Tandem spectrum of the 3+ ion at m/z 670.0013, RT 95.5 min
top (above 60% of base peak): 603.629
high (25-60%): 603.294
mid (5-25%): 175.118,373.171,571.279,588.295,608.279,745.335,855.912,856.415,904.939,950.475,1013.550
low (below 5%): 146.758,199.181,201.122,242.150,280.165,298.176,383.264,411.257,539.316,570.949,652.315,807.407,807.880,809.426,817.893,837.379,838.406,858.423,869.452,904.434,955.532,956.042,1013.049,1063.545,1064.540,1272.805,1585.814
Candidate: LSPPGNNLDELLHGNFDR, very likely
Molecular formula: C87H134N26O29
Monoisotopic mass: 2006.9810 Da
Precursor mass error: +0.5 ppm
Intensity explained: 65%
Bond coverage: 6 of 17
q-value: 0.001
Observed mass: 2006.982 Da
Termini: one end was not made by the enzyme
Stretches of unproven order: L1-S2, P4-L11, G14-D17
What each peak is:
  175.118 y1
  201.122 b2
  280.165 b3-18
  298.176 b3
  373.171 y6^2
  603.294 y16^3
  603.629 y16^3 iso1
  608.279 y5
  745.335 y6
  855.912 y15^2
  856.415 y15^2 iso1
  858.423 y7
  904.434 y16^2

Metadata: The biological material was derived from Arabidopsis thaliana. The sample was digested using trypsin.